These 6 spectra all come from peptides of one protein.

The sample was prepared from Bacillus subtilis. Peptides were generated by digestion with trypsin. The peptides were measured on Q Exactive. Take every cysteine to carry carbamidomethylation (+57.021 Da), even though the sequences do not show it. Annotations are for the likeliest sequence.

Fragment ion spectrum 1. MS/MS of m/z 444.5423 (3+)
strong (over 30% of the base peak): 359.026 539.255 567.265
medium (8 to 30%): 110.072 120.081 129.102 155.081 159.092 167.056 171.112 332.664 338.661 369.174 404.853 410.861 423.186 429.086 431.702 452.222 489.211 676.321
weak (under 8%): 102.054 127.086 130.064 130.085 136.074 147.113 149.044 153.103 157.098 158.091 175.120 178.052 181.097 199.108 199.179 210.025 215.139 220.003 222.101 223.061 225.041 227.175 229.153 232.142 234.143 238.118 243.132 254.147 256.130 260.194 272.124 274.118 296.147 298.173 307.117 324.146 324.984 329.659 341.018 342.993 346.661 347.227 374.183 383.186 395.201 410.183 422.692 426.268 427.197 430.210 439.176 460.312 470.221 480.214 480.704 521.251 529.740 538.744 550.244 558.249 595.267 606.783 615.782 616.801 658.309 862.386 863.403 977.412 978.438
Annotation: 110.07 (H immonium), 127.09 (int(PG-CO)), 129.10 (int(GV-CO)), 136.07 (Y immonium), 155.08 (int(PG)), 157.10 (int(GV)), 158.09 (y1-NH3), 159.09 (W immonium), 171.11 (a2), 175.12 (y1), 181.10 (b2-H2O), 199.11 (b2), 232.14 (y2), 238.12 (b3-H2O), 254.15 (int(PGV)), 256.13 (b3), 272.12 (int(GVD)), 296.15 (int(WH-CO)), 324.15 (int(WH)), 329.66 (y6-H2O++), 338.66 (y6++), 369.17 (int(PGVD)), 395.20 (y3), 410.86 (y11+++), 422.69 (y7-H2O++), 423.19 (y7-NH3++), 431.70 (y7++), 452.22 (y4), 470.22 (b5), 480.21 (y8-H2O++), 480.70 (y8-NH3++), 489.21 (y8++), 521.25 (y5-H2O), 529.74 (y9-H2O++), 538.74 (y9++), 539.26 (y5), 558.25 (y10-H2O++), 567.27 (y10++), 606.78 (y11-H2O++), 615.78 (y11++), 658.31 (y6-H2O), 676.32 (y6), 862.39 (y7), 977.41 (y8)
Candidate sequences: {"TPGVDWHSGYGR": 0.99}

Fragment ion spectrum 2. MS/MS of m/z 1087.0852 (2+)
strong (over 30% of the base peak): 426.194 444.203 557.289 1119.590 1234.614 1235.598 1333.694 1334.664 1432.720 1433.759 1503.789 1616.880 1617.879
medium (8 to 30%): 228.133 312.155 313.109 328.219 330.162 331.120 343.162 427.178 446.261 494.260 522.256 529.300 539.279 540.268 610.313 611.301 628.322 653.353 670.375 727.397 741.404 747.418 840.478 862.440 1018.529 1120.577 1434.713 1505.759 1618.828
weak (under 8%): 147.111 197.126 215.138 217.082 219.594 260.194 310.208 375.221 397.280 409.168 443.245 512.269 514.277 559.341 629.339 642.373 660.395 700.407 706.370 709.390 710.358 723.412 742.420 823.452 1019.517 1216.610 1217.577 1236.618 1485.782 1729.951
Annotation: 147.11 (y1), 197.13 (int(TL-H2O)), 215.14 (int(TL)), 217.08 (int(DT)), 228.13 (b2), 260.19 (y2), 312.16 (int(DTL-H2O)), 328.22 (int(TLI)), 330.16 (int(DTL)), 331.12 (int(NDT)), 343.16 (b3), 375.22 (y3), 397.28 (int(LIAV)), 426.19 (b4-H2O), 427.18 (b4-NH3), 443.25 (int(DTLI)), 444.20 (b4), 446.26 (y4), 539.28 (b5-H2O), 540.27 (b5-NH3), 557.29 (b5), 559.34 (y5), 642.37 (y6-H2O), 653.35 (b6-NH3), 660.40 (y6), 670.38 (b6), 723.41 (b7-H2O), 741.40 (b7), 747.42 (y7), 823.45 (b8-NH3), 840.48 (b8), 862.44 (y8), 1018.53 (y10), 1119.59 (y11), 1216.61 (y12-H2O), 1217.58 (y12-NH3), 1234.61 (y12), 1333.69 (y13), 1432.72 (y14), 1485.78 (y15-H2O), 1503.79 (y15), 1616.88 (y16), 1617.88 (y16 iso1), 1729.95 (y17)
Candidate sequences: {"LNDTLIAVVDTGVDSTLADLK": 0.98}

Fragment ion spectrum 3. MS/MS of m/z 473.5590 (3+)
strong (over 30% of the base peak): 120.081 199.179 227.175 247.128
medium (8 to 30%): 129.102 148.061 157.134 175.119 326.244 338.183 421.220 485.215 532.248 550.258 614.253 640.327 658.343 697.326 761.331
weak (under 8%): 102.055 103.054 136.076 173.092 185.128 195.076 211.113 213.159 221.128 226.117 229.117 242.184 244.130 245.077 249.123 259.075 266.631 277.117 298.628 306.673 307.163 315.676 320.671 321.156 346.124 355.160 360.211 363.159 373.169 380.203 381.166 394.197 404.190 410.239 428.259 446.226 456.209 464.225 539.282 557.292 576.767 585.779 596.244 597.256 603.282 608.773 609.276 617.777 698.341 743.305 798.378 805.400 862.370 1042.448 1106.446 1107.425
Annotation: 102.06 (E immonium), 120.08 (F immonium), 136.08 (Y immonium), 157.13 (a2), 175.12 (y1), 185.13 (b2), 298.63 (y4-H2O++), 320.67 (b6-H2O++), 321.16 (y2-NH3), 338.18 (y2), 346.12 (int(DET)), 355.16 (int(KDE-H2O)), 373.17 (int(KDE)), 381.17 (y5++), 394.20 (b7-H2O++), 410.24 (b4-H2O), 421.22 (y3-CH4SO), 428.26 (b4), 485.22 (y3), 532.25 (b9-H2O++), 539.28 (b5-H2O), 550.26 (y4-CH4SO), 557.29 (b5), 596.24 (y4-H2O), 608.77 (y9-H2O++), 609.28 (y9-H2O++ iso1), 614.25 (y4), 617.78 (y9++), 640.33 (b6-H2O), 658.34 (b6), 697.33 (y5-CH4SO), 743.31 (y5-H2O), 761.33 (y5), 798.38 (y6-CH4SO), 805.40 (b7), 862.37 (y6), 1042.45 (y8-CH4SO), 1106.45 (y8)
Candidate sequences: {"ALKDETFEM(+15.99)YR": 0.99}

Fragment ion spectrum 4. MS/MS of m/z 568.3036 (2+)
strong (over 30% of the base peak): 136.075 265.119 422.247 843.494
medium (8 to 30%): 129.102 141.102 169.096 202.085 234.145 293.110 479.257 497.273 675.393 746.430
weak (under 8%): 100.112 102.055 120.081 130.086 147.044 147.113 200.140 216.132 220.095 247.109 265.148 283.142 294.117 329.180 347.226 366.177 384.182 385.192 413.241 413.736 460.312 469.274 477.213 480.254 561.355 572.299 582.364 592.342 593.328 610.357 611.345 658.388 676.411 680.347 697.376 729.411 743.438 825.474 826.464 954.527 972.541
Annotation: 102.06 (E immonium), 129.10 (y1-H2O), 130.09 (y1-NH3), 136.08 (Y immonium), 141.10 (int(PA-CO)), 147.11 (y1), 169.10 (int(PA)), 216.13 (y2-H2O), 234.15 (y2), 265.12 (a2), 293.11 (b2), 329.18 (int(NTL)), 347.23 (y3), 384.18 (int(PANT)), 413.24 (y8-H2O++), 413.74 (y8-NH3++), 422.25 (y8++), 460.31 (y4), 561.36 (y5), 658.39 (y6-NH3), 675.39 (y6), 729.41 (y7-NH3), 746.43 (y7), 825.47 (y8-H2O), 826.46 (y8-NH3), 843.49 (y8), 954.53 (y9-H2O), 972.54 (y9)
Candidate sequences: {"YEPANTLLSK": 0.99}

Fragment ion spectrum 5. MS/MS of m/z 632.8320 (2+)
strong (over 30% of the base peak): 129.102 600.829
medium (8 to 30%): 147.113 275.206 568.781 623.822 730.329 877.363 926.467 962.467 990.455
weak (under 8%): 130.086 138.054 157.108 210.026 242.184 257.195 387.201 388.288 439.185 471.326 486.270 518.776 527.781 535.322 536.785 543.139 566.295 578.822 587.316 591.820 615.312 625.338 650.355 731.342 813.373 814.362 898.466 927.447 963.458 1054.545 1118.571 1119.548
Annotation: 129.10 (y1-H2O), 130.09 (y1-NH3), 147.11 (y1), 257.20 (y2-H2O), 275.21 (y2), 387.20 (b3), 388.29 (y3), 439.19 (b7++), 471.33 (y4-CH4SO), 486.27 (b4), 535.32 (y4), 587.32 (a5), 600.83 (precursor-CH4SO++), 615.31 (b5), 623.82 (precursor-H2O++), 650.36 (y5), 730.33 (b6), 813.37 (b7-CH4SO), 877.36 (b7), 962.47 (a8), 990.46 (b8), 1054.55 (b9-CH4SO), 1118.57 (b9)
Candidate sequences: {"RTEVEDM(+15.99)LKK": 0.99}

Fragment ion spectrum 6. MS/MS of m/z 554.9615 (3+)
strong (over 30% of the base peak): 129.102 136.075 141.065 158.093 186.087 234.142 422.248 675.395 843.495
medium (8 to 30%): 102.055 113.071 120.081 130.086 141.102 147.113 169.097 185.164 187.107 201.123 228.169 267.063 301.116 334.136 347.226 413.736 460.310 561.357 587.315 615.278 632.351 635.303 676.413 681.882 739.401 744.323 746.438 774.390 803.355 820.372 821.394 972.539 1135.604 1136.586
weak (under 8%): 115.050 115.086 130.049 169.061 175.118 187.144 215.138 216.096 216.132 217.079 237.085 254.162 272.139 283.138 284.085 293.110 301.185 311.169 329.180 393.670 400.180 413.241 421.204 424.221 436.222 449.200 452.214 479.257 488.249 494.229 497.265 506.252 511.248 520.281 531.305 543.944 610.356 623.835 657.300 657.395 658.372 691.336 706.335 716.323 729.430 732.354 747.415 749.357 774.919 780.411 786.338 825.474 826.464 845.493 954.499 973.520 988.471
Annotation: 102.06 (E immonium), 129.10 (y1-H2O), 130.09 (y1-NH3), 136.08 (Y immonium), 141.10 (int(PA-CO)), 147.11 (y1), 158.09 (a2), 169.06 (b2-NH3), 169.10 (int(PA)), 186.09 (b2), 187.14 (int(TL-CO)), 201.12 (int(LS)), 215.14 (int(TL)), 216.10 (int(NT)), 216.13 (y2-H2O), 228.17 (int(VK)), 234.14 (y2), 283.14 (int(PAN)), 284.09 (b3-NH3), 293.11 (int(YE)), 301.12 (b3), 311.17 (int(NTL-H2O)), 329.18 (int(NTL)), 347.23 (y3), 400.18 (b4), 413.24 (y8-H2O++), 413.74 (y8-NH3++), 421.20 (int(KYE)), 422.25 (y8++), 460.31 (y4), 511.25 (b5-NH3), 561.36 (y5), 610.36 (int(PANTLL)), 623.84 (y11-NH3++), 632.35 (y11++), 657.40 (y6-H2O), 658.37 (y6-NH3), 675.40 (y6), 681.88 (y12++), 691.34 (b6), 739.40 (y13++), 746.44 (y7), 774.92 (y14++), 803.36 (b7-NH3), 820.37 (b7), 825.47 (y8-H2O), 826.46 (y8-NH3), 843.50 (y8), 972.54 (y9), 988.47 (b9), 1135.60 (y10)
Candidate sequences: {"NADVKYEPANTLLSK": 0.99}

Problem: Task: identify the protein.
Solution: Cell wall-associated protease (wprA, P54423).

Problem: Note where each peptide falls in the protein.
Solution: ALKDETFEMYR (96-106), NADVKYEPANTLLSK (436-450), YEPANTLLSK (441-450), LNDTLIAVVDTGVDSTLADLK (453-473), RTEVEDMLKK (672-681), TPGVDWHSGYGR (711-722).

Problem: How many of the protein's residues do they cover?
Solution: Sequence coverage is 8% (69 of 894 residues).